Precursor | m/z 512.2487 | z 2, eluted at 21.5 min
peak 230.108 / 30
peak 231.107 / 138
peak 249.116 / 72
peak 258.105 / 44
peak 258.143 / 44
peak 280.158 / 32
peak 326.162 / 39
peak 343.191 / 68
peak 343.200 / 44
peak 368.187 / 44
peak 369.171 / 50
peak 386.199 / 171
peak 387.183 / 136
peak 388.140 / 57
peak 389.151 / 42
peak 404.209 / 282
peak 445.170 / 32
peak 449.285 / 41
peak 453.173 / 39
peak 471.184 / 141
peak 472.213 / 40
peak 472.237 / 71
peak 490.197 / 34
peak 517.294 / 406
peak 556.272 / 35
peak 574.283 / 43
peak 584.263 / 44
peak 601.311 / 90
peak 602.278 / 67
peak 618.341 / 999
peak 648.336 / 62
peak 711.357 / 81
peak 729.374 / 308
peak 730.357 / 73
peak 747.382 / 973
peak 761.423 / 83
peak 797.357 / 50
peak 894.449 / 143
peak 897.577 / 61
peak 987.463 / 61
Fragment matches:
| m/z | ion |
|---|---|
| 258.11 | QE internal |
| 258.14 | y2-H2O |
| 386.20 | y3-H2O |
| 387.18 | y3-NH3 |
| 404.21 | y3 |
| 472.24 | ETLQ internal |
| 517.29 | y4 |
| 601.31 | y5-NH3 |
| 602.28 | b5-H2O |
| 618.34 | y5 |
| 729.37 | y6-H2O |
| 730.36 | y6-NH3 |
| 747.38 | y6 |
| 894.45 | y7 |
Rank 1: EFETLQEK, 99%
Modified residues: none | Chemical formula: C45H70N10O17 | Monoisotopic mass: 1022.4920 Da | Bonds covered: 5 of 7 | Taxon: Mus musculus | Order taken from the database: Q6-K8

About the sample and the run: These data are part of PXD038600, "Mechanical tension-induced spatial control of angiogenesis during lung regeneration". The material is from Mus musculus. Experimental condition: strain: C57BL/6; material: lung; extract: extracellular matrix. The protease used was trypsin. MS used: Q Exactive HF.